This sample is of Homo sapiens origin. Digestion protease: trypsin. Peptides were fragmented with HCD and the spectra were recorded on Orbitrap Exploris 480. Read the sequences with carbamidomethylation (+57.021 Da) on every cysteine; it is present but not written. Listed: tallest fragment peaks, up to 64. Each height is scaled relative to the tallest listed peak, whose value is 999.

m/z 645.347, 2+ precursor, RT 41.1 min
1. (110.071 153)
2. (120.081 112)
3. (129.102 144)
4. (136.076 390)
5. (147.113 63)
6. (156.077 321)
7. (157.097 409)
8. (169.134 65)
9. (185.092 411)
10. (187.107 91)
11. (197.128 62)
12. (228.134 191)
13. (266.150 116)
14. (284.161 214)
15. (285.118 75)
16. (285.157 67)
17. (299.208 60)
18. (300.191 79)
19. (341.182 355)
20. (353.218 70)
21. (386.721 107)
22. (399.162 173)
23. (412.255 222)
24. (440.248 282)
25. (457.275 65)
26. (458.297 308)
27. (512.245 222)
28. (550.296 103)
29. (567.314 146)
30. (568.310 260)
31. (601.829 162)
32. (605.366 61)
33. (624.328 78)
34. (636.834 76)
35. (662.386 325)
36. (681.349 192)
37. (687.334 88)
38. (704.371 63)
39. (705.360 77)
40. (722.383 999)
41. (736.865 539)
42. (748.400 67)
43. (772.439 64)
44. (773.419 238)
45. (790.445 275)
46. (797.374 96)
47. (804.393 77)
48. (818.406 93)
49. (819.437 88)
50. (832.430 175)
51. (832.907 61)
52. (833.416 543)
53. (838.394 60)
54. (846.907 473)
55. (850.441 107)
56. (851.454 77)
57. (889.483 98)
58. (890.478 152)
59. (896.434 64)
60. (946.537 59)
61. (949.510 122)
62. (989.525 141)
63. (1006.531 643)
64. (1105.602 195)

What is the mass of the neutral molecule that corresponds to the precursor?
Evaluating 2 × (m/z − 1.00728) gives 1288.679 Da.

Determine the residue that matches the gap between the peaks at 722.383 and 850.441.
That is a gap of 128.058, so it matches glutamine (Q) (residue mass 128.059).

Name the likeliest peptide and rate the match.
SPVGVQPILNEH (prob. 99%)

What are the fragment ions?
110.071	immonium H
156.077	y1
157.097	a2
169.134	internal-PV-CO
185.092	b2
197.128	internal-PV
228.134	internal-VQ
266.150	b3-H2O
284.161	b3
285.118	y2
285.157	internal-GVQ
341.182	b4
353.218	internal-PVGV
399.162	y3
412.255	a5
440.248	b5
512.245	y4
550.296	b6-H2O
567.314	internal-PILNE
568.310	b6
601.829	y11++
636.834	prec-NH3++
704.371	y6-H2O
705.360	y6-NH3
722.383	y6
832.430	y7-H2O
833.416	y7-NH3
850.441	y7
949.510	y8
1006.531	y9
1105.602	y10

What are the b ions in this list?
b2, b3, b4, b5 and b6.